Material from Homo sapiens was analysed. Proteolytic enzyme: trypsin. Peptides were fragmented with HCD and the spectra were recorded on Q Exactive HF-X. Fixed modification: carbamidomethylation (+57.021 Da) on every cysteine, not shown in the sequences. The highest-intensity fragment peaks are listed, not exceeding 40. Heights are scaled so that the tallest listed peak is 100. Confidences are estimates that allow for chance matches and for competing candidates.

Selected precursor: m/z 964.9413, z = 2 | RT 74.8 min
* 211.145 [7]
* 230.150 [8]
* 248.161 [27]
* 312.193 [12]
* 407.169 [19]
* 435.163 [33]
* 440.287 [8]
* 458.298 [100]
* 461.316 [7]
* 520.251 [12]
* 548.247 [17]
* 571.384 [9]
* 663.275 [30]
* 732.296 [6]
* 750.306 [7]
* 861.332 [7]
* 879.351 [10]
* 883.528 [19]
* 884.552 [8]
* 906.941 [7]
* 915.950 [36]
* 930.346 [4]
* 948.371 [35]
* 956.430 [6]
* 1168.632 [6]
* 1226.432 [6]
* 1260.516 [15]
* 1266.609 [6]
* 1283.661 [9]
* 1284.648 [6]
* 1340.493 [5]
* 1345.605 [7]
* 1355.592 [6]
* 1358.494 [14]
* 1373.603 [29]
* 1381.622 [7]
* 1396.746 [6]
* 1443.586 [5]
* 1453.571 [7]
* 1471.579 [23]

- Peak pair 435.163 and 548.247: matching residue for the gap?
  They sit 113.084 apart, and that matches leucine or isoleucine (L/I) (residue mass 113.084).

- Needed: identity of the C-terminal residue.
  Lysine, symbol K.

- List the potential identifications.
  1. (pyro)-QEGHLDSES(ph)PTNIPLTK - 99%

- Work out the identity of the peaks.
  458.298 [y4], 915.950 [parent-H3PO4^2], 948.371 [b9-H3PO4], 435.163 [b4], 663.275 [b6], 1373.603 [b13-H3PO4], 248.161 [y2], 1471.579 [b13], 407.169 [a4], 883.528 [y8], 548.247 [b5], 1260.516 [b12-H3PO4], 1358.494 [b12], 520.251 [a5], 312.193 [internal PLT], 879.351 [b8], 571.384 [y5], 1283.661 [y12-H3PO4], 440.287 [y4-H2O], 230.150 [y2-H2O], 211.145 [internal IP], 750.306 [b7], 861.332 [b8-H2O], 1453.571 [b13-H2O], 1381.622 [y12], 956.430 [parent-NH3^2], 1266.609 [y11], 1226.432 [b11-H2O], 732.296 [b7-H2O], 1396.746 [y13-H3PO4], 1168.632 [y11-H3PO4], 1340.493 [b12-H2O], 1443.586 [a13]

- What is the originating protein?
  Pleckstrin homology domain-containing family G member 2 (PLEKHG2, Q9H7P9), residues 1041 to 1057.